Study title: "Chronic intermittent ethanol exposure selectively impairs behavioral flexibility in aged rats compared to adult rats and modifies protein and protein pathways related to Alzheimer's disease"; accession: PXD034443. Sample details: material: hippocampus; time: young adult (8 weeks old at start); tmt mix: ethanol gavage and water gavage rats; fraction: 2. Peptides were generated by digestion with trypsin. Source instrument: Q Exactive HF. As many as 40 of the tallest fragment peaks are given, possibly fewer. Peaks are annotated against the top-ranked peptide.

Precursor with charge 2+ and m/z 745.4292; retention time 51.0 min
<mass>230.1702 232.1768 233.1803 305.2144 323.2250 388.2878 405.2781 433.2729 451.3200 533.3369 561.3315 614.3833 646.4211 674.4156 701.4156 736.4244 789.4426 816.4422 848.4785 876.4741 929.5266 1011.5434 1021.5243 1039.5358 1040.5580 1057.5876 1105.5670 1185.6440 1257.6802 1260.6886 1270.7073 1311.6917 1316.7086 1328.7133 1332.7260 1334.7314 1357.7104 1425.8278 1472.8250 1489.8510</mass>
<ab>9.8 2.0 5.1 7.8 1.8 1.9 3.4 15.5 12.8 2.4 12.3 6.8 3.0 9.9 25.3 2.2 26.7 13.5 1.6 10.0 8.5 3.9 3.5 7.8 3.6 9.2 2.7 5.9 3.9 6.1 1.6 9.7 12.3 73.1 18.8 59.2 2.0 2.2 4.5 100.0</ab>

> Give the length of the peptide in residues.
7 residues in total.

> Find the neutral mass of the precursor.
Using (m/z − 1.00728) × 2, the mass is 1488.844 Da.

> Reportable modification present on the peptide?
Yes. Modification entry: a TMTpro tag on the N-terminus and a TMTpro tag on K7.

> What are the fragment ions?
y(1) = 451.32, y(2) = 614.38, y(3) = 701.42, y(4) = 816.44, y(5) = 929.53, y(6) = 1057.59, b(1) = 433.27, b(2) = 561.33, b(3) = 674.42, b(4) = 789.44, b(5) = 876.47, b(6) = 1039.54, y(6)-NH3 = 1040.56, b(6)-H2O = 1021.52, a(1) = 405.28, a(2) = 533.34, a(3) = 646.42, a(5) = 848.48, a(6) = 1011.54, p-H2O^2 = 736.42, p = 1489.85, cleaved tag = 305.21

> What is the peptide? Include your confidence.
[+304.2071]-QQLDSYK[+304.2071] - 99%

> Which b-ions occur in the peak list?
b1, b2, b3, b4, b5 and b6.

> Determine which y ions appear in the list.
y1, y2, y3, y4, y5 and y6.